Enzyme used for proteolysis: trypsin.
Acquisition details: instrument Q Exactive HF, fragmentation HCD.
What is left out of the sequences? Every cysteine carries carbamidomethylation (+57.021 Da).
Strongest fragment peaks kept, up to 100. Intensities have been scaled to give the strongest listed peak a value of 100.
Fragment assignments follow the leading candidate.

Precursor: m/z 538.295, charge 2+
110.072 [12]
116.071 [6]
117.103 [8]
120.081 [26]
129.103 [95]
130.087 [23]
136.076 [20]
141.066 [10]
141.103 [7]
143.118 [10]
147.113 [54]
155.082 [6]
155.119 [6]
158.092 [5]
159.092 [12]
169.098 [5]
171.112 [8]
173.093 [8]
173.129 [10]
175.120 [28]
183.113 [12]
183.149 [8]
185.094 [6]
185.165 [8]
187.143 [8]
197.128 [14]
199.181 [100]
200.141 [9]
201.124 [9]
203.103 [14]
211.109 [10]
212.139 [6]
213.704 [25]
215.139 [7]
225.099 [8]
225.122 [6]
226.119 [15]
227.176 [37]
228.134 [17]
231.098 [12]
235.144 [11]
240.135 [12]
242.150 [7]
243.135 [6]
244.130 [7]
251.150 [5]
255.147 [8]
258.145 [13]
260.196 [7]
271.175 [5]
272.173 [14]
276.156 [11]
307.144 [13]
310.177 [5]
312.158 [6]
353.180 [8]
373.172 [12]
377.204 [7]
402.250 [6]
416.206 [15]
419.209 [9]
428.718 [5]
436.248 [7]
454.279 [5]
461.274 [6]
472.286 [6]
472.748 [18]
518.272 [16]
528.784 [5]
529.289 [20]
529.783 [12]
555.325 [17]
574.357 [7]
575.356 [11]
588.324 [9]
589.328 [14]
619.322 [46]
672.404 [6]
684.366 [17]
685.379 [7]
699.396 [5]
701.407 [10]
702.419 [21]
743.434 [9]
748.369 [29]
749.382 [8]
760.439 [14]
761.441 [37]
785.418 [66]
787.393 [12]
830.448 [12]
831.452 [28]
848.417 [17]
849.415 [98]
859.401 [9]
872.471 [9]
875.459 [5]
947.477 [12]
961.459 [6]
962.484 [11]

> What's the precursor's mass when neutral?
Subtract 1.00728 from the m/z and multiply the result by 2: 1074.575 Da.

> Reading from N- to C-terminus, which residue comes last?
Arginine [R].

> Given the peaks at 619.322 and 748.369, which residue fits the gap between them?
The gap amounts to 129.047; the matching residue is glutamate (E) at residue mass 129.043.

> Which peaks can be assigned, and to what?
175.12,y1 +R
272.17,y2 +P
419.21,y3 +M[+15.9949]
518.27,y4 +V
619.32,y5 +T
748.37,y6 +E
849.42,y7 +T
227.18,b2 +LL
158.09,y1-NH3
255.15,y2-NH3
454.28,y4-CH4SO
555.33,y5-CH4SO
684.37,y6-CH4SO
785.42,y7-CH4SO
416.21,y7-H2O++
472.75,y8-H2O++
199.18,a2
529.29,p-H2O++
529.78,p-NH3++

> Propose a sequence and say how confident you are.
- LLTETVM[+15.9949]PR	confident, 99%